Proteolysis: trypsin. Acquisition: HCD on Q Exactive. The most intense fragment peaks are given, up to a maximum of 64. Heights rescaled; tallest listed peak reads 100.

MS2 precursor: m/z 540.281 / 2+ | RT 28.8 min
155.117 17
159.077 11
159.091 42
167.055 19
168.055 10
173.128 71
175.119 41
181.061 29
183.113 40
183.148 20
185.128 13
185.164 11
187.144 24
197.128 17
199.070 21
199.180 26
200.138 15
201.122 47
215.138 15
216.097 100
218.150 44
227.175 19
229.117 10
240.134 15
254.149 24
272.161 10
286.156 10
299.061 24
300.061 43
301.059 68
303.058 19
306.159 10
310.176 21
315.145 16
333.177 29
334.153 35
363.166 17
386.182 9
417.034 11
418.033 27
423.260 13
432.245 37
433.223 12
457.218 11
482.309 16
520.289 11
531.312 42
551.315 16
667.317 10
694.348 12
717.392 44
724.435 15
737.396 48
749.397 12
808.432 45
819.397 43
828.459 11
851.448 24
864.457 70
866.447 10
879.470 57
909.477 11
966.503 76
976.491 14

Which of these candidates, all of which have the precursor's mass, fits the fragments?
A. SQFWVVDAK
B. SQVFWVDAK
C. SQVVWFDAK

Result: A, SQFWVVDAK. b and y ions matched: 8 for A, 5 for B and 4 for C.

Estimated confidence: 99%
Interpreted peaks:
* 159.091 = immonium W
* 199.070 = b2-NH3
* 200.138 = y2-H2O
* 201.122 = y2-NH3
* 216.097 = b2
* 218.150 = y2
* 333.177 = y3
* 363.166 = b3
* 432.245 = y4
* 433.223 = internal FWV
* 531.312 = y5
* 717.392 = y6
* 864.457 = y7
Likely interfering peptide: LSAAWQLYK, 2+, precursor 540.30. Ions: b3 272.161, y2 310.176, y3 423.260, y4 551.315, y5 737.396, y6 808.432, y7 879.470, y8 966.503